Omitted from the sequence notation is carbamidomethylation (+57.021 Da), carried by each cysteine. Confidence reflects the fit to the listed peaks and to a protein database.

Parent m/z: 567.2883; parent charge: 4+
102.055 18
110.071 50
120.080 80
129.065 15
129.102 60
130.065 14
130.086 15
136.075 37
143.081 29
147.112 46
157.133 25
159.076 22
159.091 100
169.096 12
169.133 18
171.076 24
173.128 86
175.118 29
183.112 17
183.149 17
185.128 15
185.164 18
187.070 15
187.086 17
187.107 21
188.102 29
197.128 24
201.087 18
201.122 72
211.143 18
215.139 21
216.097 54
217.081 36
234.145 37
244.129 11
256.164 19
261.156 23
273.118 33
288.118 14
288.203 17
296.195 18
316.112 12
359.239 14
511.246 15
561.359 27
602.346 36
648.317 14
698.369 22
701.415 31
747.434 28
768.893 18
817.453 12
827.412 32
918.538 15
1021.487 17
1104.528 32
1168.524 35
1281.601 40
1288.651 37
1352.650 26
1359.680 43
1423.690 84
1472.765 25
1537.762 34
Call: LSLTDAEIAAIM[Oxidation]GHEMAHALR
Confidence: 99%
Competing matches: none found
Mods: oxidation on M12 | Bonds covered: 12 of 20 | Precursor neutral mass: 2265.124 Da
Explained peaks: 173.128 a(2)+, 1423.690 y(13)+, 201.122 b(2)+, 110.071 imm(H), 1359.680 y(13)-CH4SO+, 1281.601 y(11)+, 1288.651 y(12)-CH4SO+, 1168.524 y(10)+, 827.412 y(7)+, 1104.528 y(10)-CH4SO+, 175.118 y(1)+, 1352.650 y(12)+, 1472.765 y(14)-CH4SO+, 698.369 y(6)+, 256.164 internal IAA, 768.893 y(14)++, 296.195 b(3)-H2O+, 102.055 imm(E), 288.203 y(2)+, 183.112 b(2)-H2O+, 1021.487 y(9)+, 511.246 y(9)++, 359.239 y(3)+, 288.118 internal TDA, 316.112 internal DAE

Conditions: The protease used was trypsin. Analysis was carried out on Q Exactive. The peak lists were processed by MaxQuant, which moves fragments of known charge to their 1+ m/z.